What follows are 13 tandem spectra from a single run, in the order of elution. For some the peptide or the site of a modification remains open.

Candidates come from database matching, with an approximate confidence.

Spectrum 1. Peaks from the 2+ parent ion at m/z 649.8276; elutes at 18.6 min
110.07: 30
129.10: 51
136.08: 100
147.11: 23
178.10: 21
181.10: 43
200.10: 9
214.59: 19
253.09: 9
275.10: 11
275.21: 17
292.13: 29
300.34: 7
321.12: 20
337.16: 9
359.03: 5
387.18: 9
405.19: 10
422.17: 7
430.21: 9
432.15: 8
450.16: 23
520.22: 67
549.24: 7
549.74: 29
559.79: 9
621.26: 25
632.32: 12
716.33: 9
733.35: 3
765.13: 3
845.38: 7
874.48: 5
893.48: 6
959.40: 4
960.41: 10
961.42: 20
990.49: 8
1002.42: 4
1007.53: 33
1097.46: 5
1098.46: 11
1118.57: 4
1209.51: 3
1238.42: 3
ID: YQNNQNYVKK (98%)
PTMs: none | Elemental formula: C57H87N17O18 | Source protein: RNA-binding protein musashi, putative (PF3D7_0916700, Q8I2Y5)
Fragment assignments: 129.10 [y1-H2O+]; 136.08 [immonium Y]; 147.11 [y1+]; 275.10 [b2-NH3+]; 275.21 [y2+]; 292.13 [b2+]; 520.22 [b4+]; 559.79 [y9-NH3++]; 893.48 [y7+]; 1007.53 [y8+]

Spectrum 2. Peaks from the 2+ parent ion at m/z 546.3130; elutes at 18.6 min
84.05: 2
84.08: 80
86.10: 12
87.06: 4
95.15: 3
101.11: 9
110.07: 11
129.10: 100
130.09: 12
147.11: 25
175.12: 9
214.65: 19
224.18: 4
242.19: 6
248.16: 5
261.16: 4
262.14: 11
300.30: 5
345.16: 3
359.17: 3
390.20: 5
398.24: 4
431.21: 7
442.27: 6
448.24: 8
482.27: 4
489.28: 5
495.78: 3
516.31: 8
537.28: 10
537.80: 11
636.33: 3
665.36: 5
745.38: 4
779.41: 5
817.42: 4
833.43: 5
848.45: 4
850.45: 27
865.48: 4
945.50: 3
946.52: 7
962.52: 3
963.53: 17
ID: KLANKFQDK (99%)
PTMs: none | Elemental formula: C49H82N14O14 | Source protein: FoP domain-containing protein, putative (PF3D7_0519700, C0H4F1)
Fragment assignments: 84.05 [immonium Q-NH3]; 84.08 [immonium K-NH3]; 86.10 [immonium L/I]; 87.06 [immonium N]; 101.11 [a1+]; 129.10 [y1-H2O+]; 130.09 [y1-NH3+]; 147.11 [y1+]; 224.18 [b2-H2O+]; 242.19 [b2+]; 262.14 [y2+]; 390.20 [y3+]; 482.27 [y8++]; 537.28 [y4+]; 537.80 [prec-NH3++]; 665.36 [y5+]; 779.41 [y6+]; 833.43 [y7-NH3+]; 850.45 [y7+]; 946.52 [y8-NH3+]; 963.53 [y8+]

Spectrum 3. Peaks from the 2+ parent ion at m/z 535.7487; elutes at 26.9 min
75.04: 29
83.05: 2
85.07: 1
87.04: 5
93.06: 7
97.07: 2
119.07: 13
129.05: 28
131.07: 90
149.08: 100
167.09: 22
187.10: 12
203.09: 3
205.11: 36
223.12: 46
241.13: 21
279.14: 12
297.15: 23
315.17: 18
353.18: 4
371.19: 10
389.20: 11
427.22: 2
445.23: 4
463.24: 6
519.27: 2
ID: NDFQQQYK (60%)
Fragment assignments: none made

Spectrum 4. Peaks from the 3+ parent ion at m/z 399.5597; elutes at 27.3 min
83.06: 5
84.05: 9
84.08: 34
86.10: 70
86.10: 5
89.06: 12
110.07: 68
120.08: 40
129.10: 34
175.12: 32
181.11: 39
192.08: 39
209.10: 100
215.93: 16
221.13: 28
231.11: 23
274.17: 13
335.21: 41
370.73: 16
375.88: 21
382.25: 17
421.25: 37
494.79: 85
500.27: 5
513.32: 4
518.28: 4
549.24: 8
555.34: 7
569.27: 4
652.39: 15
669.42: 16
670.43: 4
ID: AHFTAPAGLRR (99%)
PTMs: none | Elemental formula: C53H85N19O13 | Source protein: 60S ribosomal protein L26, putative (PF3D7_0312800, O77364)
Fragment assignments: 86.10 [immonium L/I]; 110.07 [immonium H]; 120.08 [immonium F]; 175.12 [y1+]; 181.11 [a2+]; 209.10 [b2+]; 335.21 [y6++]; 370.73 [y7++]; 375.88 [y10+++]; 421.25 [y8++]; 494.79 [y9++]; 555.34 [y5-NH3+]; 652.39 [y6-NH3+]; 669.42 [y6+]

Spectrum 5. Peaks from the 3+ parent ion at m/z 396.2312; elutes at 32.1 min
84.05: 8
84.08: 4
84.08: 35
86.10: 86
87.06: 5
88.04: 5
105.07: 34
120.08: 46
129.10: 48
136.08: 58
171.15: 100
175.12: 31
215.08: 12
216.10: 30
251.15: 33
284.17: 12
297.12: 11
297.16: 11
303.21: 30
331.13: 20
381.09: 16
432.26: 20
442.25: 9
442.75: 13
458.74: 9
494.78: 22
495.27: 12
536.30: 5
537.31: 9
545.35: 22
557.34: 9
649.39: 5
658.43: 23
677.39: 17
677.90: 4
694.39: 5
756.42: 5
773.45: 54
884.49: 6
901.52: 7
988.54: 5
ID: VVSQDLLEKR (99%)
PTMs: none | Elemental formula: C51H91N15O17 | Source protein: Uncharacterized protein (PF3D7_1013300, Q8IJR2)
Fragment assignments: 84.05 [immonium E-H2O]; 84.08 [immonium K-NH3]; 86.10 [immonium L/I]; 88.04 [immonium D]; 171.15 [a2+]; 175.12 [y1+]; 216.10 [internal SQ]; 303.21 [y2+]; 331.13 [internal SQD]; 432.26 [y3+]; 442.25 [y7-H2O++]; 442.75 [y7-NH3++]; 494.78 [y8++]; 545.35 [y4+]; 658.43 [y5+]; 756.42 [y6-NH3+]; 773.45 [y6+]; 884.49 [b8+]; 901.52 [y7+]; 988.54 [y8+]

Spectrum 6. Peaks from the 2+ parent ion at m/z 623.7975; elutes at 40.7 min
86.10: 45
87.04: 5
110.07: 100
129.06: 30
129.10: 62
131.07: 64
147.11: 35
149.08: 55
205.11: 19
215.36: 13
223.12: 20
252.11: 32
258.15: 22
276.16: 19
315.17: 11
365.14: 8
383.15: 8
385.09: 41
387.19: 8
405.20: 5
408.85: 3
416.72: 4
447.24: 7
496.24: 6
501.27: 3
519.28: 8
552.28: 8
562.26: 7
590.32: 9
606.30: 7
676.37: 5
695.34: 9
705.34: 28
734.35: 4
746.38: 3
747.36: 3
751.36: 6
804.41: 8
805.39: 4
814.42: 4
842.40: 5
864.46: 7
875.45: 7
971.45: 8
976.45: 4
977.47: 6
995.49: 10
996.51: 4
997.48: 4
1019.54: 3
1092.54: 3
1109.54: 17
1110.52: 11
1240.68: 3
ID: HNMLQAFEEK (99%)
PTMs: none | Elemental formula: C54H83N15O17S | Source protein: Plasmodium RESA N-terminal domain-containing protein (PF3D7_1401600, Q8IM73)
Fragment assignments: 86.10 [immonium L/I]; 110.07 [immonium H]; 129.10 [y1-H2O+]; 147.11 [y1+]; 252.11 [b2+]; 258.15 [y2-H2O+]; 276.16 [y2+]; 365.14 [b3-H2O+]; 383.15 [b3+]; 387.19 [y3-H2O+]; 405.20 [y3+]; 496.24 [b4+]; 552.28 [y4+]; 695.34 [b6+]; 734.35 [y6-NH3+]; 751.36 [y6+]; 842.40 [b7+]; 864.46 [y7+]; 971.45 [b8+]; 995.49 [y8+]; 1109.54 [y9+]

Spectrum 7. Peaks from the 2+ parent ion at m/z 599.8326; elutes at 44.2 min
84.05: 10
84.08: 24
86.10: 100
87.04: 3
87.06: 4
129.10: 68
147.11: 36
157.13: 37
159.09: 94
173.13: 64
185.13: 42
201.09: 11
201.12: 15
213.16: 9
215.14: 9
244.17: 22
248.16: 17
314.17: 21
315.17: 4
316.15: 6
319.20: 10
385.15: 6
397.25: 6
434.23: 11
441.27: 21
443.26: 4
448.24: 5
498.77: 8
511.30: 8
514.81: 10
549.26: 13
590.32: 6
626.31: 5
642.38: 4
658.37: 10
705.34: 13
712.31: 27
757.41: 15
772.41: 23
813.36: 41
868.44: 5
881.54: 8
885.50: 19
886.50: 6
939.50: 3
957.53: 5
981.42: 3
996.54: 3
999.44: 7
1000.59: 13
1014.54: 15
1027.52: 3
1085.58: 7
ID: LAELNFNHLK (99%)
PTMs: none | Elemental formula: C55H87N15O15 | Source protein: Mitochondrial-processing peptidase subunit beta, putative (PF3D7_0933600, Q8I2I2)
Fragment assignments: 84.05 [immonium E-H2O]; 84.08 [immonium K-NH3]; 86.10 [immonium L/I]; 87.06 [immonium N]; 129.10 [y1-H2O+]; 147.11 [y1+]; 157.13 [a2+]; 185.13 [b2+]; 314.17 [b3+]; 397.25 [y3+]; 443.26 [y7++]; 498.77 [y8-H2O++]; 511.30 [y4+]; 658.37 [y5+]; 772.41 [y6+]; 885.50 [y7+]; 996.54 [y8-H2O+]; 1014.54 [y8+]; 1085.58 [y9+]

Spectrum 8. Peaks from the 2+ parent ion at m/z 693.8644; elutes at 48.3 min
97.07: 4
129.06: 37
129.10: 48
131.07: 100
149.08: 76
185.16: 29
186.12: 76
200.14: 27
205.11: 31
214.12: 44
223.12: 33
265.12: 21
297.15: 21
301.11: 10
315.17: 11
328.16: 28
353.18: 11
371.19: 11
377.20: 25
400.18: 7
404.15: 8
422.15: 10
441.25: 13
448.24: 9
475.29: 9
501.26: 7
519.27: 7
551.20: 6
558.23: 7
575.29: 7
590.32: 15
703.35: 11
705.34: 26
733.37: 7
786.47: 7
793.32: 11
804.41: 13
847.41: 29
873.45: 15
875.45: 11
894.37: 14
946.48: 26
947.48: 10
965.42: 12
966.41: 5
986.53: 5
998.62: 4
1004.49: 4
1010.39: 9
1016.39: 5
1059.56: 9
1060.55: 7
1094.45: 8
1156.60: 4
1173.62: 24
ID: NVNLVNEEALSGK (99%)
PTMs: none | Elemental formula: C58H99N17O22 | Source protein: Replication protein A1, large subunit (PF3D7_0409600, Q9U0J0)
Fragment assignments: 129.10 [y1-H2O+]; 186.12 [a2+]; 214.12 [b2+]; 328.16 [b3+]; 441.25 [b4+]; 475.29 [y5+]; 733.37 [y7+]; 847.41 [y8+]; 946.48 [y9+]; 1059.56 [y10+]; 1173.62 [y11+]

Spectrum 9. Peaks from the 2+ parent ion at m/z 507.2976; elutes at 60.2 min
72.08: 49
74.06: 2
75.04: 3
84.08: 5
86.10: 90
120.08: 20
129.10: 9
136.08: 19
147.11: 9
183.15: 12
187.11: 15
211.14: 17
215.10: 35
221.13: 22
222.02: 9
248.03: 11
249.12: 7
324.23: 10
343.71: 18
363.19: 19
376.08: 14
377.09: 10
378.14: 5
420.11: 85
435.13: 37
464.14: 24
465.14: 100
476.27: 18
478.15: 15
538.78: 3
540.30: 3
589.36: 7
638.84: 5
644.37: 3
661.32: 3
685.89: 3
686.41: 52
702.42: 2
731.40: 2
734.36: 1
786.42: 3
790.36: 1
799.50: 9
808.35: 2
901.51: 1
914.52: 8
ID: VDLPIISEK (99%)
PTMs: none | Elemental formula: C46H80N10O15 | Source protein: Pyruvate kinase (PF3D7_0626800, C6KTA4)
Fragment assignments: 72.08 [immonium V]; 84.08 [immonium K-NH3]; 86.10 [immonium L/I]; 129.10 [y1-H2O+]; 147.11 [y1+]; 183.15 [internal LP-CO]; 187.11 [a2+]; 211.14 [internal LP]; 215.10 [b2+]; 324.23 [internal LPI]; 343.71 [y6++]; 363.19 [y3+]; 476.27 [y4+]; 540.30 [internal PIISE]; 589.36 [y5+]; 686.41 [y6+]; 799.50 [y7+]; 914.52 [y8+]

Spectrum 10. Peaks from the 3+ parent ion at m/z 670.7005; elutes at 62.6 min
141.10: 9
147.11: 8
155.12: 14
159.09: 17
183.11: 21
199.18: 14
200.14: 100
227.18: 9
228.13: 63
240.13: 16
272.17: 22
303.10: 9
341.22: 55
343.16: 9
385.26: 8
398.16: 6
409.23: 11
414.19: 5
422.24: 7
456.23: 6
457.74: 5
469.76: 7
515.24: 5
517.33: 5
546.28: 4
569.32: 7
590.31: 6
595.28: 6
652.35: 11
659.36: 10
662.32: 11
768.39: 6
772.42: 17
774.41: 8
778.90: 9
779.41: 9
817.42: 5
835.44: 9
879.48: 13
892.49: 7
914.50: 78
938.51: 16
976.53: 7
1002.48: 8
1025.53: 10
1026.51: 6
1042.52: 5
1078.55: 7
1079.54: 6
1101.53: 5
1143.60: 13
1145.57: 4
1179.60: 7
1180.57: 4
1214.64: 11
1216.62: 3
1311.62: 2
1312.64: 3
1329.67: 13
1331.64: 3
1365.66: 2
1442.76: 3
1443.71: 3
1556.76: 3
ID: NLLINLDATQPANDLEKK (99%)
PTMs: none | Elemental formula: C87H148N24O30 | Source protein: Adenylate kinase 1 (AK1, Q8IJV6)
Fragment assignments: 147.11 [y1+]; 199.18 [internal LL-CO]; 200.14 [a2+]; 227.18 [internal LL]; 228.13 [b2+]; 341.22 [b3+]; 343.16 [internal NLD]; 409.23 [y7++]; 457.74 [y8++]; 517.33 [y4+]; 778.90 [y14++]; 835.44 [y15++]; 914.50 [y8+]; 1025.53 [y9-NH3+]; 1143.60 [y10+]; 1214.64 [y11+]; 1312.64 [y12-NH3+]; 1329.67 [y12+]; 1442.76 [y13+]

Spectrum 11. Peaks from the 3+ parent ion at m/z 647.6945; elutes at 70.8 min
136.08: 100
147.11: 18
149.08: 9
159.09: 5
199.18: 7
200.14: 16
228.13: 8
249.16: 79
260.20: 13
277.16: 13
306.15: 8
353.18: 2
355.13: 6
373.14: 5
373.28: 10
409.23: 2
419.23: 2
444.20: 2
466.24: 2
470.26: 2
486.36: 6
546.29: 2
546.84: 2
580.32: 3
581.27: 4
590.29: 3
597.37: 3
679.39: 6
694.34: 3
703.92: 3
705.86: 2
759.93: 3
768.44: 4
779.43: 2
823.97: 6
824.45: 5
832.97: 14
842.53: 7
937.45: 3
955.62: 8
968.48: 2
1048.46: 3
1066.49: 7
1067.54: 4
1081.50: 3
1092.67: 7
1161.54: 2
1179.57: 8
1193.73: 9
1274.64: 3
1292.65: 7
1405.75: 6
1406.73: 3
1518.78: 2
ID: YIEENVTHINEIILLK (99%)
PTMs: none | Elemental formula: C89H145N21O27
Fragment assignments: 136.08 [immonium Y]; 147.11 [y1+]; 200.14 [internal IN-CO]; 228.13 [internal IN]; 249.16 [a2+]; 260.20 [y2+]; 277.16 [b2+]; 355.13 [internal EEN-H2O]; 373.14 [internal EEN]; 373.28 [y3+]; 470.26 [internal INEI]; 486.36 [y4+]; 546.84 [y9++]; 597.37 [y10++]; 703.92 [y12++]; 759.93 [y13-NH3++]; 768.44 [y13++]; 823.97 [y14-H2O++]; 824.45 [y14-NH3++]; 832.97 [y14++]; 842.53 [y7+]; 955.62 [y8+]; 1092.67 [y9+]; 1193.73 [y10+]

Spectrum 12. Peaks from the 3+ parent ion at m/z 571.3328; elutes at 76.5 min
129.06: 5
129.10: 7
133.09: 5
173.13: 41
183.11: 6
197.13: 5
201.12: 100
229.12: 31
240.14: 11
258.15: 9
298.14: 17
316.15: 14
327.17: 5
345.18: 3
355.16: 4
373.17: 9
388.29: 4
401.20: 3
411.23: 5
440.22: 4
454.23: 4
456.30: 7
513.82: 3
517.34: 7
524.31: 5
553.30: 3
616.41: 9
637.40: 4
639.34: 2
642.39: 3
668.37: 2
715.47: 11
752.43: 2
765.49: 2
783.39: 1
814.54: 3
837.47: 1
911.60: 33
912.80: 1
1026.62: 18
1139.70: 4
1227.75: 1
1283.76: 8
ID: DLSIGSIDPVVVELKK (99%)
PTMs: none | Elemental formula: C77H134N18O25 | Source protein: Plasmepsin IV (PMIV, Q8IM16)
Fragment assignments: 129.10 [y1-H2O+]; 197.13 [internal PV]; 201.12 [a2+]; 229.12 [b2+]; 240.14 [internal SIG-H2O]; 258.15 [internal SIG]; 298.14 [b3-H2O+]; 316.15 [b3+]; 345.18 [internal SIGS]; 373.17 [internal GSID]; 388.29 [y3+]; 411.23 [b4-H2O+]; 456.30 [y8++]; 513.82 [y9++]; 517.34 [y4+]; 524.31 [internal PVVVE]; 616.41 [y5+]; 637.40 [internal PVVVEL]; 642.39 [y12++]; 668.37 [b7-H2O+]; 715.47 [y6+]; 783.39 [b8-H2O+]; 814.54 [y7+]; 911.60 [y8+]; 1026.62 [y9+]; 1139.70 [y10+]; 1283.76 [y12+]

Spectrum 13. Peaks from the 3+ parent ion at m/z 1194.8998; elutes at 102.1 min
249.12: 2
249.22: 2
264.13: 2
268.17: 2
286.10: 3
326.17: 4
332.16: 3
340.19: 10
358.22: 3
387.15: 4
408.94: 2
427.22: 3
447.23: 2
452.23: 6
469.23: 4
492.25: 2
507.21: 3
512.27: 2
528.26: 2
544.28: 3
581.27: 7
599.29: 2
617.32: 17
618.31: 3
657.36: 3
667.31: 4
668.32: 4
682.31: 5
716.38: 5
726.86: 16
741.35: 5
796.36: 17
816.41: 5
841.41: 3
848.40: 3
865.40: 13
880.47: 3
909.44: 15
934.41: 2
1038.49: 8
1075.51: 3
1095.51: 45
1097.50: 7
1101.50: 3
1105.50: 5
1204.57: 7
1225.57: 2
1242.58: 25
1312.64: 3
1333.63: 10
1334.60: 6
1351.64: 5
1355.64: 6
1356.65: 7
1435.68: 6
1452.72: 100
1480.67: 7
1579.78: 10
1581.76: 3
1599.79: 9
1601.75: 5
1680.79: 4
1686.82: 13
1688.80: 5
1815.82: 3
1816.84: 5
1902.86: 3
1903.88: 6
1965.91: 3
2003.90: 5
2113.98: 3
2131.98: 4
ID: VEYDEKTPLEEFVTSESFPLFGEINTENYR (99%)
PTMs: none | Elemental formula: C162H236N36O56 | Source protein: Protein disulfide-isomerase (PF3D7_0827900, C0H4Y6)
Fragment assignments: 332.16 [internal SFP]; 340.19 [internal PLE]; 358.22 [internal FPL]; 452.23 [y3+]; 469.23 [internal PLEE]; 507.21 [b4+]; 544.28 [internal PLFGE]; 581.27 [y4+]; 657.36 [internal PLFGEI]; 667.31 [b11++]; 682.31 [y5+]; 726.86 [y12++]; 796.36 [y6+]; 865.40 [b7+]; 909.44 [y7+]; 1038.49 [y8+]; 1075.51 [b9+]; 1095.51 [y9+]; 1105.50 [b19-H2O++]; 1204.57 [b10+]; 1225.57 [y10-NH3+]; 1242.58 [y10+]; 1333.63 [b11+]; 1355.64 [y11+]; 1356.65 [y11+ isotope]; 1435.68 [y12-NH3+]; 1452.72 [y12+]; 1480.67 [b12+]; 1579.78 [b13+]; 1581.76 [y13-H2O+]; 1599.79 [y13+]; 1680.79 [b14+]; 1686.82 [y14+]; 1815.82 [y15+]; 1902.86 [y16+]; 1903.88 [y16+ isotope]; 1965.91 [b17-H2O+]; 2003.90 [y17+]; 2113.98 [b18-NH3+]

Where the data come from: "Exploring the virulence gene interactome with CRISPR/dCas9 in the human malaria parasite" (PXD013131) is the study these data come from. The material is from Plasmodium falciparum 3D7. Protease: trypsin. Run on Q Exactive HF-X, fragmented with HCD.